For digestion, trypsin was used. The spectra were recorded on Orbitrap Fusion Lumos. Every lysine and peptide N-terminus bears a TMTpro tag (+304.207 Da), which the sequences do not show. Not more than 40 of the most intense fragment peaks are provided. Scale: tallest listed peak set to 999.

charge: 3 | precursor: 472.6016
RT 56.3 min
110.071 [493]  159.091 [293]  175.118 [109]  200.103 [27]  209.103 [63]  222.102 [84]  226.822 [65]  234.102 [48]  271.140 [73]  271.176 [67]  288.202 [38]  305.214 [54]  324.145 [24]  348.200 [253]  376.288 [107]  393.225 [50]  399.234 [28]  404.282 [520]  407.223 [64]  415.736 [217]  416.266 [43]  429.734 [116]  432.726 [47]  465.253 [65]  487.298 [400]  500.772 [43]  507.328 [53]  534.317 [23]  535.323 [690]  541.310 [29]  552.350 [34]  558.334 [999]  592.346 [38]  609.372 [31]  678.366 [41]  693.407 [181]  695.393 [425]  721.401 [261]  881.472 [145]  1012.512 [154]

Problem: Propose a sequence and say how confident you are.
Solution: VMWHAAQIR
How sure: almost certain

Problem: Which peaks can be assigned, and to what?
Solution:
m/z 175.118: y1
m/z 288.202: y2
m/z 487.298: y4
m/z 558.334: y5
m/z 695.393: y6
m/z 348.200: y6^2
m/z 881.472: y7
m/z 1012.512: y8
m/z 404.282: b1
m/z 535.323: b2
m/z 721.401: b3
m/z 429.734: b4^2
m/z 465.253: b5^2
m/z 500.772: b6^2
m/z 271.176: y2-NH3
m/z 399.234: y3-NH3
m/z 541.310: y5-NH3
m/z 678.366: y6-NH3
m/z 432.726: y7-NH3^2
m/z 376.288: a1
m/z 507.328: a2
m/z 693.407: a3
m/z 200.103: int AQ
m/z 209.103: int HA
m/z 271.140: int AAQ
m/z 324.145: int WH
m/z 110.071: immonium H
m/z 159.091: immonium W
m/z 305.214: tag ion

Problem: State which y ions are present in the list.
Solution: y1, y2, y4, y5, y6, y7 and y8.

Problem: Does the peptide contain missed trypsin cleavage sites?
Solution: No missed sites.

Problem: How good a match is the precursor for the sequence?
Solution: Error in ppm: +0.1 (calculated m/z 472.6015).

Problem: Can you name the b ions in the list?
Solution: b1, b2, b3, b4, b5 and b6.